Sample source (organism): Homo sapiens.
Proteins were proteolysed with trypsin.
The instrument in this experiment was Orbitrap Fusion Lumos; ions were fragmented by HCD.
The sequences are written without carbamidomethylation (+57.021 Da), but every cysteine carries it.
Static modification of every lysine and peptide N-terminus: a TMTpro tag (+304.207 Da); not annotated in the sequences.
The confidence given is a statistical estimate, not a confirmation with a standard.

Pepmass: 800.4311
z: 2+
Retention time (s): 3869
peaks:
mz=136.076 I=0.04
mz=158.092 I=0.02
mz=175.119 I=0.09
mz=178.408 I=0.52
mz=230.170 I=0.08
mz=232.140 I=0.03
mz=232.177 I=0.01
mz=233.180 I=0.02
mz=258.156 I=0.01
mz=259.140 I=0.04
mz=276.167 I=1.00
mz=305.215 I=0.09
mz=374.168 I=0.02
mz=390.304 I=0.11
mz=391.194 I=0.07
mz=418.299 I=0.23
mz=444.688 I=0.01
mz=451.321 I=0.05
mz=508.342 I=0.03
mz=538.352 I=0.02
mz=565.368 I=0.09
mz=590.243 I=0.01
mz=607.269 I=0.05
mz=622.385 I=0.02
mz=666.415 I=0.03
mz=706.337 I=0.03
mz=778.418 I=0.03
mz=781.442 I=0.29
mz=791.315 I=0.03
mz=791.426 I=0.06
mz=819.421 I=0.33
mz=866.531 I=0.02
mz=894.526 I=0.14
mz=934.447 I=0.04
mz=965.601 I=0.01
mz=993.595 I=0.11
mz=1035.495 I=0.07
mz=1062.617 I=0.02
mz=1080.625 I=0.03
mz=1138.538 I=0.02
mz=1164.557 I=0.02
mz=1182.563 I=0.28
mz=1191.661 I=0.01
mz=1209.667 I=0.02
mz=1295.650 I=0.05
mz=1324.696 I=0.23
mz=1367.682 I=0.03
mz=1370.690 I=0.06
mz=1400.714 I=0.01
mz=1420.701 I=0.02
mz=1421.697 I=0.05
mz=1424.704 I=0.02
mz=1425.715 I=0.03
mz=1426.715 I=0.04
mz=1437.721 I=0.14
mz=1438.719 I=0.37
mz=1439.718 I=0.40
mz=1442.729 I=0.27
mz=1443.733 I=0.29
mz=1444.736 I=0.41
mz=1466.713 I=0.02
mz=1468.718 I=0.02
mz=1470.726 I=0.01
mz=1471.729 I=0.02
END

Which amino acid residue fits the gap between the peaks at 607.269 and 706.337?
Spacing 99.068 -> valine (V), residue mass 99.068.

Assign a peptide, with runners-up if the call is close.
IFTDLVSEDTR
Confidence: 99%

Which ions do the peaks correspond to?
y1-NH3 (158.092) | y1 (175.119) | y2-H2O (258.156) | y2-NH3 (259.140) | y2 (276.167) | cleaved tag (305.215) | y3-NH3 (374.168) | a1 (390.304) | y3 (391.194) | b1 (418.299) | b2 (565.368) | y5-NH3 (590.243) | y5 (607.269) | b3 (666.415) | y6 (706.337) | b4 (781.442) | p-H2O++ (791.426) | y7 (819.421) | a5 (866.531) | b5 (894.526) | y8 (934.447) | a6 (965.601) | b6 (993.595) | y9 (1035.495) | b7-H2O (1062.617) | b7 (1080.625) | y10-H2O (1164.557) | y10 (1182.563) | b8-H2O (1191.661) | b8 (1209.667) | b9 (1324.696)

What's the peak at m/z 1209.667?
At m/z 1209.667 the ion is b8, which denotes the first 8 residues (IFTDLVSE), charge 1+.

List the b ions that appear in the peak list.
b1, b2, b3, b4, b5, b6, b7, b8 and b9.

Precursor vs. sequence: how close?
The m/z calculates to 800.4311, so the error is 0.0 ppm.